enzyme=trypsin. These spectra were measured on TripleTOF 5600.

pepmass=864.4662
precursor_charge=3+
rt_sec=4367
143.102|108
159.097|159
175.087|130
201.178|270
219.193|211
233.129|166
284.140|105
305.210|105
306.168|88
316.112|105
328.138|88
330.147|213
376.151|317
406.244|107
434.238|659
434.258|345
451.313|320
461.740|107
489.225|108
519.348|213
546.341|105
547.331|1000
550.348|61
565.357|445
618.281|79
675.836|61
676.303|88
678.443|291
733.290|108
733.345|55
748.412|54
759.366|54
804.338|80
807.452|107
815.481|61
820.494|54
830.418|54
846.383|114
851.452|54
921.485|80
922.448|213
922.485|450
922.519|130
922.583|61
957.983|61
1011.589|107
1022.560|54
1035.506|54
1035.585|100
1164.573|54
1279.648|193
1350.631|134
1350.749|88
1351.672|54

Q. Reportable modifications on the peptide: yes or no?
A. Yes, this peptide carries an iTRAQ 8-plex tag on the N-terminus and an iTRAQ 8-plex tag on K16.

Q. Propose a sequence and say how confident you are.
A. (+304.21)-ELPYDLEDAMVFWINK(+304.21)
Assignment confidence: near certain

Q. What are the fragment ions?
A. intact tag 305.210, int EDA 316.112, int PYD 376.151, b1 434.258, y1 451.313, a2 519.348, b2 547.331, y2 565.357, y3 678.443, b4 807.452, b5 922.485, y5 1011.589, b6 1035.585, b8 1279.648

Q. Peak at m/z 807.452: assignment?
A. m/z 807.452 is labelled b4, which refers to the first 4 residues (ELPY), charge 1+.

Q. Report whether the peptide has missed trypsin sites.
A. Missed sites: 0.